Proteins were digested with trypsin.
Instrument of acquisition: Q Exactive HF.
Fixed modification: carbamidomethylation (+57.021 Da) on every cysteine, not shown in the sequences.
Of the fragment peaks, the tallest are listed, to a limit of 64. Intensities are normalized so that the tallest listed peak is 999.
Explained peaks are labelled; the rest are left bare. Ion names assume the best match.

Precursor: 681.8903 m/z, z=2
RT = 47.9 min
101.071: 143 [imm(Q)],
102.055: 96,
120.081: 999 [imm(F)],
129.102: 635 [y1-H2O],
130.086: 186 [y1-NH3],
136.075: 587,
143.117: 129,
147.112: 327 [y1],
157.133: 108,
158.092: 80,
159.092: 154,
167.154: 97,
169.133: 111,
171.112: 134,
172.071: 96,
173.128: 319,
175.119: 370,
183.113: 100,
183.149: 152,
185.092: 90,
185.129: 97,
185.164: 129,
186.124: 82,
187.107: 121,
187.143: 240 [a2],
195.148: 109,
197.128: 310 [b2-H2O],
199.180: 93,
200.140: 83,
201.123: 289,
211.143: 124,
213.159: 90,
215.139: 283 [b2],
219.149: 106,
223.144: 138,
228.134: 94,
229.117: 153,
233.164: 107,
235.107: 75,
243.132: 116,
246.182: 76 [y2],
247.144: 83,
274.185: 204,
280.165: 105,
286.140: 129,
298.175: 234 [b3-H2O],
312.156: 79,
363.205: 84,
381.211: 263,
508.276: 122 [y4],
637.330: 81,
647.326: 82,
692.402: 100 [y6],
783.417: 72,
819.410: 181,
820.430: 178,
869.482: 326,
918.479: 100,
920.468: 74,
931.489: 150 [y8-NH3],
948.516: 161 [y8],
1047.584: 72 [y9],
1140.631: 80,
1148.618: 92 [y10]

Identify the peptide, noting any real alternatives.
ITTVQQAIDFVK
Reliability: almost certain, 99%

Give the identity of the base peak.
m/z 120.081 is imm(F): the immonium ion of phenylalanine.

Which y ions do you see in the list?
y1, y2, y4, y6, y8, y9 and y10.